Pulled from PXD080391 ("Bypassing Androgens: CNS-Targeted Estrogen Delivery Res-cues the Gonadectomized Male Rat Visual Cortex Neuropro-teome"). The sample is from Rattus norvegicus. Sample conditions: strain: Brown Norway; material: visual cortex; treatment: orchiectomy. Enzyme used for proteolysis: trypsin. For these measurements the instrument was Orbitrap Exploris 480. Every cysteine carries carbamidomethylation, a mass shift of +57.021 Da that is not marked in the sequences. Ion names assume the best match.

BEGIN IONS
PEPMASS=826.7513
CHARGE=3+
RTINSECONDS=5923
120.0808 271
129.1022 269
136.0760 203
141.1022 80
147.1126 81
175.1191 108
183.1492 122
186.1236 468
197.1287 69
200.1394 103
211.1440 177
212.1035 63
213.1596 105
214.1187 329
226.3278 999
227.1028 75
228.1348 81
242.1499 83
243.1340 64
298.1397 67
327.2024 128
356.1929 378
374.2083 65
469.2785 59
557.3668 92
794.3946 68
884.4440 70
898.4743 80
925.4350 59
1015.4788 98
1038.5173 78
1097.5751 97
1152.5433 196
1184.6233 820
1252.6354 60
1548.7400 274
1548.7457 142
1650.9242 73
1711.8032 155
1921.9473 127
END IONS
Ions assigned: 175.1191 -> y(1) +R | 884.4440 -> y(7) | 1015.4788 -> y(8) +M | 1152.5433 -> y(9) +H | 1548.7457 -> y(13) | 1711.8032 -> y(14) +Y | 1921.9473 -> y(16) +PI | 214.1187 -> b(2) +NV | 327.2024 -> b(3) +I | 186.1236 -> a(2) | 298.1397 -> internal PEA | 374.2083 -> internal PIY | 120.0808 -> immonium F | 136.0760 -> immonium Y
Sequence: NVITEPIYPEAVHMFAVNMFR - 0.90
Modified residues: none
Chemical formula: C114H172N28O30S2
Protein's organism: Rattus norvegicus
Observed mass: 2477.232 Da
Stretches of unproven order: N1-V2, T4-E5, P6-I7, P9-V12, F15-F20